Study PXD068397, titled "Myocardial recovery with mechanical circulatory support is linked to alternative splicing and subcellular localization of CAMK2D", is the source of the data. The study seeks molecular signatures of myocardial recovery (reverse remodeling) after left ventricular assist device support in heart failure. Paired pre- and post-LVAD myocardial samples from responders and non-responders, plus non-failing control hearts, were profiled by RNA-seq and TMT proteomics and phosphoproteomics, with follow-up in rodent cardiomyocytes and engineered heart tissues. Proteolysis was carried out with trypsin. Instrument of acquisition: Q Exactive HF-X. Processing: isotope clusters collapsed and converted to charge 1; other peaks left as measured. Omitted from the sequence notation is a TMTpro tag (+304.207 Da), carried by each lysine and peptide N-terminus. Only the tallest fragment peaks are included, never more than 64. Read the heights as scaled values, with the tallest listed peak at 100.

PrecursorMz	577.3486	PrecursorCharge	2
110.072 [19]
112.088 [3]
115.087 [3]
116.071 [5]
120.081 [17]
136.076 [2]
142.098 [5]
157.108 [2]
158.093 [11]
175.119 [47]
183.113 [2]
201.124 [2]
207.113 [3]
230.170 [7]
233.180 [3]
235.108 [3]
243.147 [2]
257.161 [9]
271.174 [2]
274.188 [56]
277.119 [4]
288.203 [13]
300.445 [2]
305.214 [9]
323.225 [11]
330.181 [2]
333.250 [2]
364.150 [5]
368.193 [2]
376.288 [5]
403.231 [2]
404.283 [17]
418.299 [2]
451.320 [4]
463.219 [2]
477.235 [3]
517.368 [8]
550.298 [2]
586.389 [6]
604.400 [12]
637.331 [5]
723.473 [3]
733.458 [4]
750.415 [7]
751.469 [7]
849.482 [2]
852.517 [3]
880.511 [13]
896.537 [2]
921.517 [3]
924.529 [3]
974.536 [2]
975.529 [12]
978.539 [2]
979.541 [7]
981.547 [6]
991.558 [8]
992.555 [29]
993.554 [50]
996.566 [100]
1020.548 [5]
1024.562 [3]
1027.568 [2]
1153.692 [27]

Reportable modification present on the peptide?
None.

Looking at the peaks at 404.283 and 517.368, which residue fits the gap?
They sit 113.085 apart, and that matches leucine or isoleucine (L/I) (residue mass 113.084).

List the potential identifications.
VISFEVR (99%)

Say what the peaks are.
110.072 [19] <unknown>
112.088 [3] <imm(R-NH3)>
115.087 [3] <unknown>
116.071 [5] <unknown>
120.081 [17] <imm(F)>
136.076 [2] <unknown>
142.098 [5] <unknown>
157.108 [2] <y1-H2O>
158.093 [11] <y1-NH3>
175.119 [47] <y1>
183.113 [2] <unknown>
201.124 [2] <unknown>
207.113 [3] <unknown>
230.170 [7] <unknown>
233.180 [3] <unknown>
235.108 [3] <unknown>
243.147 [2] <unknown>
257.161 [9] <y2-NH3>
271.174 [2] <unknown>
274.188 [56] <y2>
277.119 [4] <unknown>
288.203 [13] <unknown>
300.445 [2] <unknown>
305.214 [9] <whole tag>
323.225 [11] <unknown>
330.181 [2] <unknown>
333.250 [2] <unknown>
364.150 [5] <internal-SFE>
368.193 [2] <unknown>
376.288 [5] <a1>
403.231 [2] <y3>
404.283 [17] <b1>
418.299 [2] <unknown>
451.320 [4] <unknown>
463.219 [2] <internal-SFEV>
477.235 [3] <internal-ISFE>
517.368 [8] <b2>
550.298 [2] <y4>
586.389 [6] <b3-H2O>
604.400 [12] <b3>
637.331 [5] <y5>
723.473 [3] <a4>
733.458 [4] <b4-H2O>
750.415 [7] <y6>
751.469 [7] <b4>
849.482 [2] <unknown>
852.517 [3] <a5>
880.511 [13] <b5>
896.537 [2] <unknown>
921.517 [3] <unknown>
924.529 [3] <unknown>
974.536 [2] <unknown>
975.529 [12] <unknown>
978.539 [2] <unknown>
979.541 [7] <unknown>
981.547 [6] <unknown>
991.558 [8] <unknown>
992.555 [29] <unknown>
993.554 [50] <unknown>
996.566 [100] <unknown>
1020.548 [5] <unknown>
1024.562 [3] <unknown>
1027.568 [2] <unknown>
1153.692 [27] <parent>

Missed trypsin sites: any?
No missed sites.

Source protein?
tRNA (adenine(58)-N(1))-methyltransferase, mitochondrial (TRMT61B, Q9BVS5), residues 274 to 280.